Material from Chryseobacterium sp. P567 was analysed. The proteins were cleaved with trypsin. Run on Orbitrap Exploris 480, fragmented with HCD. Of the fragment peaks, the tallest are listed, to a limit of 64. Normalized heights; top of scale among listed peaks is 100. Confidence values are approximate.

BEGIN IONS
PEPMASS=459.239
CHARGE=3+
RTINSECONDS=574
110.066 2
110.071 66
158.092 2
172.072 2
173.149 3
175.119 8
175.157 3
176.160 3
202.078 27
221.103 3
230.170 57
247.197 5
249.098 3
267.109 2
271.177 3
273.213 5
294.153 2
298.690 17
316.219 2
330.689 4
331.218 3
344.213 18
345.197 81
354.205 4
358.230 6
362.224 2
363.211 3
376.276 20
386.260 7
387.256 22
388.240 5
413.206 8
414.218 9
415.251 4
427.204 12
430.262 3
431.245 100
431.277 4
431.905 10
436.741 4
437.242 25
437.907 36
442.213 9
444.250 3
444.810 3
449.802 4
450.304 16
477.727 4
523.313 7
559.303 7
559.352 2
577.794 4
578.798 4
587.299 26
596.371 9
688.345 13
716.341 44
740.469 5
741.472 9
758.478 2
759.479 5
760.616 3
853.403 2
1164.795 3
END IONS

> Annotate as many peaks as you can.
{"376.28": "y1 +K[+229.1629]", "523.31": "y2 +M[+15.9949]", "330.69": "y3++ +H", "344.21": "b1 +[+229.1629]-N", "587.30": "b3 +NE", "716.34": "b4 +E", "853.40": "b5 +H", "427.20": "b5++", "596.37": "y3-CH4SO", "298.69": "y3-CH4SO++", "316.22": "a1", "430.26": "a2", "559.30": "a3", "688.35": "a4", "437.91": "precursor-CH4SO+++", "110.07": "H immonium", "230.17": "intact tag"}

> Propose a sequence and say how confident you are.
[+229.1629]-NNEEHM[+15.9949]K[+229.1629]
Confidence: very strong

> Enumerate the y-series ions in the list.
y1, y2 and y3.

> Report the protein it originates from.
Bifunctional purine biosynthesis protein PurH (purH, A0AAD0YSB6, Chryseobacterium indologenes), residues 80 to 86.